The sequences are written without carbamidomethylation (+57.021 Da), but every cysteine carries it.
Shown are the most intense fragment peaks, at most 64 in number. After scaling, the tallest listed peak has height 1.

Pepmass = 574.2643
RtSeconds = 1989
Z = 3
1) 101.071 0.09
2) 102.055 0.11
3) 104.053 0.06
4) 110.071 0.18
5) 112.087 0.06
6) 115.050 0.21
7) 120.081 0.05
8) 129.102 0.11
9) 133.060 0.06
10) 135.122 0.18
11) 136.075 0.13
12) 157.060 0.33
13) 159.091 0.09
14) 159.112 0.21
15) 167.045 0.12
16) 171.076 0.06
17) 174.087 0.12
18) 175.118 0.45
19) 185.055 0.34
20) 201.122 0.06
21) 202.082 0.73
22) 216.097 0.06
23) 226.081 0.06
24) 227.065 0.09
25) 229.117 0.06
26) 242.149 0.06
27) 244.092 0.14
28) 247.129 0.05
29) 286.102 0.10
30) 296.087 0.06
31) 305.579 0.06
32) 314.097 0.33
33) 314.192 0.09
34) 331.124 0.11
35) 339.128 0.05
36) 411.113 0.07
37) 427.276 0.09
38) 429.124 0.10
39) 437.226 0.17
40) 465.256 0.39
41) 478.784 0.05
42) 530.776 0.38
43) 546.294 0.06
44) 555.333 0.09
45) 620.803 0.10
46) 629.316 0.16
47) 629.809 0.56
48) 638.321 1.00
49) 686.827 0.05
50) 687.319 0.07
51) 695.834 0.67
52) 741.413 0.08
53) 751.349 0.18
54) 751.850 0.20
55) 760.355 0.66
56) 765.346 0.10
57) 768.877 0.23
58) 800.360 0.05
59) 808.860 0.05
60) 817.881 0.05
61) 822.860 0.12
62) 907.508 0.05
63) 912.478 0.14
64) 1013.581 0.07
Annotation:
175.12: y1 +R
465.26: y7^2
530.78: y8^2 +M
638.32: y10^2 +QS
695.83: y11^2 +D
760.36: y12^2 +E
202.08: b2 +SN
331.12: b3 +E
314.19: y2-17
427.28: y3-17
555.33: y4-17
741.41: y5-17
912.48: y7-17
629.32: y10-18^2
629.81: y10-17^2
686.83: y11-18^2
687.32: y11-17^2
751.35: y12-18^2
808.86: y13-17^2
185.06: b2-17
314.10: b3-17
429.12: b4-17
174.09: a2
216.10: QS internal
226.08: NE-18 internal
242.15: QI internal
244.09: NE internal
101.07: imm. Q
102.06: imm. E
104.05: imm. M
112.09: imm. R-17
159.09: imm. W
751.85: y12-18^2 M+1
Ranked matches:
* SNEDQSMGNWQIRR, 0.90
Theoretical neutral mass: 1719.7747 Da | Precursor error: -2.1 ppm | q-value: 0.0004 | Residues the ladder does not order: S1-N2, Q5-S6, G8-R13

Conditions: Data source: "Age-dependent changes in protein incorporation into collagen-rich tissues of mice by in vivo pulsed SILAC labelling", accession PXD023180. The sample was sourced from Mus musculus. Bone/cartilage: DTT/IAA, 4 M GuHCl, trypsin; plasma and cryomilled skin: urea/SDS extraction, methanol/chloroform precipitation, trypsin; C18 SPE. Nano-LC (50 cm EASY-Spray, 60 min gradient) on Orbitrap Fusion Lumos or Q Exactive HF. Conditions of this sample: treatment: pulsed SILAC heavy lysine diet. Digestion was done with trypsin. The experiment used HCD for fragmentation.